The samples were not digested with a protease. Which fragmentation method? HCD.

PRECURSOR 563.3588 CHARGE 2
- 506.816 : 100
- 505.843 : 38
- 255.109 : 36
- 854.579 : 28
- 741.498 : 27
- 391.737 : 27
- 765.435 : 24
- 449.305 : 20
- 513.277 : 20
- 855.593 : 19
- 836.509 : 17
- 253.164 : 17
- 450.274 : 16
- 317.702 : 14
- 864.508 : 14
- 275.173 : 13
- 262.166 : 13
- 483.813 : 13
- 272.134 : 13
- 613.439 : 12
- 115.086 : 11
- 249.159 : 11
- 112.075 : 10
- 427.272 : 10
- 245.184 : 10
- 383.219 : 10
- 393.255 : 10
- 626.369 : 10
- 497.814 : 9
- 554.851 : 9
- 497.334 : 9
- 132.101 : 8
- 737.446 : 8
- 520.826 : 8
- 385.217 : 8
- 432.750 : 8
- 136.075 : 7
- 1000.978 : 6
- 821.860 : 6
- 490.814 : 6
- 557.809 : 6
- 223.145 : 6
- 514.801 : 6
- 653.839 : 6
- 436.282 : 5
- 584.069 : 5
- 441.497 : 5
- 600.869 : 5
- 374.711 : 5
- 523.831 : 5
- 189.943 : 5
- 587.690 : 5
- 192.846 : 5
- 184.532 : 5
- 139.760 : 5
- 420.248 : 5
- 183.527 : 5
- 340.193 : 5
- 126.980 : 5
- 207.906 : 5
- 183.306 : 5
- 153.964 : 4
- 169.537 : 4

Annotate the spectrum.
y1 at 132.101; y2 at 245.184; y5 at 613.439; y6 at 741.498; y7 at 854.579; y8 2+ at 505.843; b2 at 272.134; b3 at 385.217; b4 at 513.277; b5 at 626.369; b6 2+ at 391.737; b8 2+ at 497.814; y8-NH3 2+ at 497.334; b2-NH3 at 255.109; b6-NH3 at 765.435; b6-NH3 2+ at 383.219; b7-NH3 at 864.508; b7-NH3 2+ at 432.750; parent-NH3 2+ at 554.851

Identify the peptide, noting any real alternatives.
#1 DRLQLRVLL - 99%

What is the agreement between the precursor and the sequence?
The error is +0.1 ppm, given a calculated m/z of 563.3588.

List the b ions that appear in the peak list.
b2, b3, b4, b5, b6 and b8.

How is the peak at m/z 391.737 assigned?
It is b6 2+ at m/z 391.737: the first 6 residues (DRLQLR), charge 2+.

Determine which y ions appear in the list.
y1, y2, y5, y6, y7 and y8.